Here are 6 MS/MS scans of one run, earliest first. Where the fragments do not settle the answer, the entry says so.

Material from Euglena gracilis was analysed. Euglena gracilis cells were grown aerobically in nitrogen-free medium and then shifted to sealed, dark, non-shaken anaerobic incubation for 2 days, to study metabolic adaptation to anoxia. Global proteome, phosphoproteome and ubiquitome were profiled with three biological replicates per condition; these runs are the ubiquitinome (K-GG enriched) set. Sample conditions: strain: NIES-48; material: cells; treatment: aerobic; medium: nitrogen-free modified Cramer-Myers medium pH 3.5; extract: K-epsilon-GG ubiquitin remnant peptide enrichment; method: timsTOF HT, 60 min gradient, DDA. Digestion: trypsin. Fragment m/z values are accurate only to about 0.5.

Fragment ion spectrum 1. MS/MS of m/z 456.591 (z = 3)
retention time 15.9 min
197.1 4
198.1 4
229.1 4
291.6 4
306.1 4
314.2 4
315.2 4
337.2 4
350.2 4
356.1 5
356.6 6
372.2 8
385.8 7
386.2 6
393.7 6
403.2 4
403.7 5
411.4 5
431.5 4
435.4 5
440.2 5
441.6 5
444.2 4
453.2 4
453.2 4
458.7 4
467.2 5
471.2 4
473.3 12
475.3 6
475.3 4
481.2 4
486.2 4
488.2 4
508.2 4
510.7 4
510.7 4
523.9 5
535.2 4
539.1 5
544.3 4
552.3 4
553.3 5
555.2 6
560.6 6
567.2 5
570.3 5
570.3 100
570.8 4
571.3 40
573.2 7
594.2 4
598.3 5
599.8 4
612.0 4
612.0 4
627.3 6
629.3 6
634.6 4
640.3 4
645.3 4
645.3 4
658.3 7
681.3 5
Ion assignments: y4 (473.3) | b2 (229.1) | y5 or y9(2+) (570.3)
Interpretation: EVVEK[GG]VPAVQR
Certainty: 85%
Share of listed intensity explained: 27%
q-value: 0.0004
Residues the ladder does not order: E1-V2, V3-P7, A8-R11

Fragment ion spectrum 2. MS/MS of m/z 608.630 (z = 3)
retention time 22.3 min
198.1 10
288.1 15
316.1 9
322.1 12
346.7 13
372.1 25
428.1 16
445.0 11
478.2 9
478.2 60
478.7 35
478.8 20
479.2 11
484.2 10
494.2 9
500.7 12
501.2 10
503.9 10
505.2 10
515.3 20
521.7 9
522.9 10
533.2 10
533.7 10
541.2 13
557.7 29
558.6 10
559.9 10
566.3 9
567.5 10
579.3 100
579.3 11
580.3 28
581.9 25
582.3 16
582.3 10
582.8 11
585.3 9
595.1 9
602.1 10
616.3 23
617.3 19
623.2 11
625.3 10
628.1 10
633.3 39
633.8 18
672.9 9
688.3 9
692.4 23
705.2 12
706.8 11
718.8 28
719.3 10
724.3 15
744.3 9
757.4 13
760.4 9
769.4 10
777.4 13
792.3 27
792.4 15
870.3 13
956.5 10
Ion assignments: y2 (322.1) | y5 (579.3) | y6 (692.4) | y10(2+) (633.3) | b3 (288.1) | b11(2+) (623.2) | b5-H2O (428.1) | b6-H2O (541.2)
Interpretation: DGDGTITTK[GG]ELGTVM[Oxidation]R
Certainty: 90%
Share of listed intensity explained: 22%
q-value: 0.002
Residues the ladder does not order: D1-D3, G4-I6, T7-E10, G12-V14, M15-R16

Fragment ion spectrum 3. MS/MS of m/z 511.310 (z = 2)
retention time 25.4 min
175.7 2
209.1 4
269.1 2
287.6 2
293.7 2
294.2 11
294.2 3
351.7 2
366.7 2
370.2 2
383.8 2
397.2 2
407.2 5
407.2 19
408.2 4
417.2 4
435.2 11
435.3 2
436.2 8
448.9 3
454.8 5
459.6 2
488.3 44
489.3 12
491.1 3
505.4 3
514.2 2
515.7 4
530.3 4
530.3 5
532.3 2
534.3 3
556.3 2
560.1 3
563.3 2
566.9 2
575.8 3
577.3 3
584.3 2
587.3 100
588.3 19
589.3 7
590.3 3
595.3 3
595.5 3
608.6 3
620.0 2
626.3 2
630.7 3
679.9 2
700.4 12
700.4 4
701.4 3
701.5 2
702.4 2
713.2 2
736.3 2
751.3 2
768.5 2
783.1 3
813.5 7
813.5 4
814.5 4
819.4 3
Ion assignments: y3 (488.3) | y4 (587.3) | y5 (700.4) | y6 (813.5) | b2 (209.1) | b4 (435.2) | b5 (534.3) | b4-H2O (417.2) | a3 (294.2) | y6(2+) or a4 (407.2) | y3 13C (489.3) | y4 13C (588.3)
Interpretation: [Gln->pyro-Glu]-QPLIVK[GG]AR
Certainty: 95%
Share of listed intensity explained: 62%
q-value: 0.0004
Residues the ladder does not order: Q1-P2, K6-R8

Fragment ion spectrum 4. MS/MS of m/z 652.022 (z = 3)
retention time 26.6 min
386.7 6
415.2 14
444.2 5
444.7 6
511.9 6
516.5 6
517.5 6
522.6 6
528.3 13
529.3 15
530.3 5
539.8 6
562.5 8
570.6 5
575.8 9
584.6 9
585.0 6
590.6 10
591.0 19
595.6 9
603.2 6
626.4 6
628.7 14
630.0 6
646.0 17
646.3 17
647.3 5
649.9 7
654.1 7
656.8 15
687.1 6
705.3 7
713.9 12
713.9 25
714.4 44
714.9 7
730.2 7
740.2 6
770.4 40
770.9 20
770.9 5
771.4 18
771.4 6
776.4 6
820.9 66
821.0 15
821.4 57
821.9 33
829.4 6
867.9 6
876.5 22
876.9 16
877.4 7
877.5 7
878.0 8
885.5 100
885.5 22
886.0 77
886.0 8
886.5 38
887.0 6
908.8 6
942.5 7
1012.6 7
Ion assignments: y5 (529.3) | y8 (1012.6) | y9(2+) (575.8) | y10(2+) (656.8) | y11(2+) (714.4) | y12(2+) (770.4) | y13(2+) (820.9) | y14(2+) (885.5) | y14(3+) (591.0) | y15(3+) (628.7) | b4 (415.2) | b5 (528.3) | b8 (942.5) | y14-H2O(2+) (876.5) | precursor-H2O(3+) (646.3) | y5 13C (530.3)
Interpretation: ALETLNYHQIK[GG]GSPIR
Certainty: 99%
Share of listed intensity explained: 41%
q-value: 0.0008
Residues the ladder does not order: Q9-K11, G12-R16

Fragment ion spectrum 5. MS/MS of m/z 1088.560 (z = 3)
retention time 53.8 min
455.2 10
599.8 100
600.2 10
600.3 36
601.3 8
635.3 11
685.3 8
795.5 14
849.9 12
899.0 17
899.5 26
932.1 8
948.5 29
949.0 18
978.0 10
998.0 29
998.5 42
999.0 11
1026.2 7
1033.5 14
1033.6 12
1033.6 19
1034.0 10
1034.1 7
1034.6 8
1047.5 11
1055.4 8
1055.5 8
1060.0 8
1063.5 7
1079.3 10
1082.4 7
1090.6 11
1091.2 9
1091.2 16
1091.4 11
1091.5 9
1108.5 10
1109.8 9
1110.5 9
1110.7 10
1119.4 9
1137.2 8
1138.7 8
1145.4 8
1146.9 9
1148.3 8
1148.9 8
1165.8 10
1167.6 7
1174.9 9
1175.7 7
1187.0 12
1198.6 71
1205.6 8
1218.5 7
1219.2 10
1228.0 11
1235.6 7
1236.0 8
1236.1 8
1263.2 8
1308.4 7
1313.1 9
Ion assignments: y10 (1198.6) | y10(2+) (599.8) | y11(2+) (635.3) | b8 (795.5) | b18(2+) (849.9) | b19(2+) (899.5) | b20(2+) (948.5) | b21(2+) (998.5) | b22(2+) (1033.6) | b23(2+) (1082.4)
Interpretation: ALIQALNAGESTIGSGVDVVVAPPM[Oxidation]LYGDYAR
Certainty: 60%

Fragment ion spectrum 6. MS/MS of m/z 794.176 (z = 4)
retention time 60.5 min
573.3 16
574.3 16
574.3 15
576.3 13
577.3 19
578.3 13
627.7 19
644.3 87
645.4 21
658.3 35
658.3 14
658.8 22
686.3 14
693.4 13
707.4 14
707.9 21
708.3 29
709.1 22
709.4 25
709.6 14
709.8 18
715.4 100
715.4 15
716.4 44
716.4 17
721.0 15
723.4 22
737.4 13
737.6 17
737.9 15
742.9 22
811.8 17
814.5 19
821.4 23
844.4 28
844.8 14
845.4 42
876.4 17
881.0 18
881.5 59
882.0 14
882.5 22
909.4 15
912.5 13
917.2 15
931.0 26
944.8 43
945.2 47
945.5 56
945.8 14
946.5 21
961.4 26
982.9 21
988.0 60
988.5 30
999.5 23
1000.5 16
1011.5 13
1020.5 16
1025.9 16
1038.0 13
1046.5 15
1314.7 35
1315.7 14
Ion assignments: y6 (573.3) | y7 (644.3) | y8 (715.4) | y9 (814.5) | y10 (945.5) | y16(2+) (845.4) | y17(2+) (881.5) | y18(2+) (931.0) | y19(2+) (988.0) | y20(2+) (1038.0) | y26(3+) (945.2) | b5 (576.3) | b6 (723.4) | b8 (999.5) | b11 (1314.7) | b12(2+) (707.4) | b13(2+) (742.9) | b17(3+) or b11(2+) (658.3) | y7 13C (645.4) | b8 13C (1000.5)
Interpretation: VEIPHFYLTVDVAVEKMKEMVAALNAGAK
Certainty: 99%
Share of listed intensity explained: 46%
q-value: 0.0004
Residues the ladder does not order: V1-I3, P4-H5, Y7-L8, V14-E19, L24-K29